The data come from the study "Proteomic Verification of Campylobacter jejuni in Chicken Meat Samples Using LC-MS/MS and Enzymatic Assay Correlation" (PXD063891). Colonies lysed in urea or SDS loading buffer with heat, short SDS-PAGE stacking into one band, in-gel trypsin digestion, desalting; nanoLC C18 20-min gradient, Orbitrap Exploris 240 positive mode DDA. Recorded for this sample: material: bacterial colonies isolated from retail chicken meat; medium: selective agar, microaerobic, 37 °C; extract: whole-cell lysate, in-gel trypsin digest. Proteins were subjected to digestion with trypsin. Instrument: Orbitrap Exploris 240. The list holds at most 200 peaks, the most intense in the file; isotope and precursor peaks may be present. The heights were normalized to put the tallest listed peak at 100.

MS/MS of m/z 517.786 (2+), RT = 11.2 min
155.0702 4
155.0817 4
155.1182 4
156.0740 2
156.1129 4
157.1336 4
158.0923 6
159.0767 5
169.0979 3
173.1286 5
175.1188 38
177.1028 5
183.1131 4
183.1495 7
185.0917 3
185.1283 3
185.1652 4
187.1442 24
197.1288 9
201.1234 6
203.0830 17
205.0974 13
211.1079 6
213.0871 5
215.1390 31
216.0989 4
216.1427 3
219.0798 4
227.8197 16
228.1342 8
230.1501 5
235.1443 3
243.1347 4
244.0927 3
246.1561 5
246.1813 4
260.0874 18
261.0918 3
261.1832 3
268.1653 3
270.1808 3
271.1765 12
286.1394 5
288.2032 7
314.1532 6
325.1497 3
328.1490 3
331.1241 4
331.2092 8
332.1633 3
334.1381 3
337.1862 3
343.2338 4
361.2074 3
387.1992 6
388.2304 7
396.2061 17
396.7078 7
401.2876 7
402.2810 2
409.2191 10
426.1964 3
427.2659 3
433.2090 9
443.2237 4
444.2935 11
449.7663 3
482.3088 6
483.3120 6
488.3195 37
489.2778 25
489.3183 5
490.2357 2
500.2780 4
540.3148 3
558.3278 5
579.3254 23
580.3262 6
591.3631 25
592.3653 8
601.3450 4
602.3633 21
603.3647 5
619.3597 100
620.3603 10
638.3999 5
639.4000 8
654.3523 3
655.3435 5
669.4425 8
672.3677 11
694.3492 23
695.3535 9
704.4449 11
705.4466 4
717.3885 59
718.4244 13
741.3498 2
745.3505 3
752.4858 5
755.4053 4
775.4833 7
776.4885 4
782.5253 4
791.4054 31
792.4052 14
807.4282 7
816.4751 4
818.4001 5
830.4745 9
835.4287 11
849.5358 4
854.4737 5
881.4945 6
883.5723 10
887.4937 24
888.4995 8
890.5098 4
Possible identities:
1. FGIDLTAAAR	near certain, 99%
Calculated mass: 1033.5556 Da
Share of listed intensity explained: 22%
Backbone bonds with an ion: 8 of 9
Neutral mass: 1033.557 Da
Explained peaks:
y1-NH3+: 158.0923
y1+: 175.1188
a2+: 177.1028
b2+: 205.0974
y2+: 246.1561
internal-GID: 286.1394
y4+: 388.2304
b4+: 433.2090
y5+: 489.2778
y6+: 602.3633
y6+ M+1: 603.3647
y7+: 717.3885
y8+: 830.4745
y9+: 887.4937
y9+ M+1: 888.4995